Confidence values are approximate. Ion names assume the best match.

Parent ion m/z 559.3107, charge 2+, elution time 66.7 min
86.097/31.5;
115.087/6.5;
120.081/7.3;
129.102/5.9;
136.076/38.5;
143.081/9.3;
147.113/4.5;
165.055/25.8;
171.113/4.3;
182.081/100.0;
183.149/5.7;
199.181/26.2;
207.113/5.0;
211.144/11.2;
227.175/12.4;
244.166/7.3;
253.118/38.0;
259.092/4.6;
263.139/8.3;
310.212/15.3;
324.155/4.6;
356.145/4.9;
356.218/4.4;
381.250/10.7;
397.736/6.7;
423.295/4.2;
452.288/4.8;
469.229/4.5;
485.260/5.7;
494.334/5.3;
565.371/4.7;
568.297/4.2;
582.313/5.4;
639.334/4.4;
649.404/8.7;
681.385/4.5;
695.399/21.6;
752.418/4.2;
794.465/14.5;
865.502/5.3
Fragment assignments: 182.081 [y1]; 253.118 [y2]; 324.155 [y3]; 227.175 [b2]; 356.218 [b3]; 485.260 [b4]; 582.313 [b5]; 695.399 [b6]; 794.465 [b7]; 865.502 [b8]; 199.181 [a2]; 115.087 [internal AA-CO]; 143.081 [internal AA]; 171.113 [internal VA]; 183.149 [internal PL-CO]; 211.144 [internal PL]; 259.092 [internal EE]; 310.212 [internal PLV]; 356.145 [internal EEP]; 381.250 [internal PLVA]; 452.288 [internal PLVAA]; 469.229 [internal IEEP]; 86.097 [L/I immonium]; 136.076 [Y immonium]
Best hit: LIEEPLVAAY (0.99)
Modified residues: none
Mass error: +0.2 ppm
Intensity explained: 78%
Bonds covered: 8 of 9
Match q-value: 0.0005
Protein match: Medium-chain specific acyl-CoA dehydrogenase, mitochondrial (PSYICH_LOCUS7886, A0A9P0G9H5)
Protein's organism: Psylliodes chrysocephalus
Specificity: one end was not made by the enzyme

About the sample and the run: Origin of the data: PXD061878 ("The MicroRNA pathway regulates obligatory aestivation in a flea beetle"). The origin of the sample is Psylliodes chrysocephalus. Digestion enzyme: trypsin. Spectra from Q Exactive, fragmentation method HCD.